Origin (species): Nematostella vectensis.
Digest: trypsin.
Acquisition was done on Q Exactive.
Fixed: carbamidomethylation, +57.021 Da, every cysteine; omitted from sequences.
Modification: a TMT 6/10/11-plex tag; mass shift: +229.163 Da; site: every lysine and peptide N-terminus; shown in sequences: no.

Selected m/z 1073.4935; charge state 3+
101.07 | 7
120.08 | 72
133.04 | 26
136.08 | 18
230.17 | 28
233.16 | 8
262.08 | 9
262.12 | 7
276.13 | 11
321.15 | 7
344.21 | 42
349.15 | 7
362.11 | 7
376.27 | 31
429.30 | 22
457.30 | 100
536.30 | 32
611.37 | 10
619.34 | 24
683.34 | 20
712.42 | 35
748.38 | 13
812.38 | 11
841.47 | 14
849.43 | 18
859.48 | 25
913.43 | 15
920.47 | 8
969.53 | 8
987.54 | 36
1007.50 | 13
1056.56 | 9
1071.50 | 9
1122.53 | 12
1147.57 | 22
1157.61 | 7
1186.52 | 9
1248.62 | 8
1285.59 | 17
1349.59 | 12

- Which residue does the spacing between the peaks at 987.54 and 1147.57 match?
  Taking the difference yields 160.03, in agreement with cysteine (C) with carbamidomethylation, residue mass 160.03.

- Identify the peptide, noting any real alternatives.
  NLPGTFQCTCSGGFIYDSATEM[Oxidation]CK (very strong)

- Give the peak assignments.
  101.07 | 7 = imm. Q
120.08 | 72 = imm. F
133.04 | 26 = imm. C(cam)
136.08 | 18 = imm. Y
230.17 | 28 = cleaved tag
233.16 | 8 = ?
262.08 | 9 = int CT
262.12 | 7 = int GGF
276.13 | 11 = int FQ
321.15 | 7 = ?
344.21 | 42 = b1
349.15 | 7 = int SGGF
362.11 | 7 = int CSGG
376.27 | 31 = y1
429.30 | 22 = a2
457.30 | 100 = b2
536.30 | 32 = y2
611.37 | 10 = b4
619.34 | 24 = y3-CH4SO
683.34 | 20 = y3
712.42 | 35 = b5
748.38 | 13 = y4-CH4SO
812.38 | 11 = y4
841.47 | 14 = b6-H2O
849.43 | 18 = y5-CH4SO
859.48 | 25 = b6
913.43 | 15 = y5
920.47 | 8 = y6-CH4SO
969.53 | 8 = b7-H2O
987.54 | 36 = b7
1007.50 | 13 = y7-CH4SO
1056.56 | 9 = ?
1071.50 | 9 = y7
1122.53 | 12 = y8-CH4SO
1147.57 | 22 = b8
1157.61 | 7 = ?
1186.52 | 9 = y8
1248.62 | 8 = b9
1285.59 | 17 = y9-CH4SO
1349.59 | 12 = y9

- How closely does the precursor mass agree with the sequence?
  With a calculated m/z of 1073.4938, the error comes to -0.2 ppm.

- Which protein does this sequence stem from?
  Uncharacterized protein (NEMVEDRAFT_v1g11770, A7SBY8), residues 414 to 437.

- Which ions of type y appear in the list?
  y1, y2, y3, y4, y5, y7, y8 and y9.

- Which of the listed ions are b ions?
  b1, b2, b4, b5, b6, b7, b8 and b9.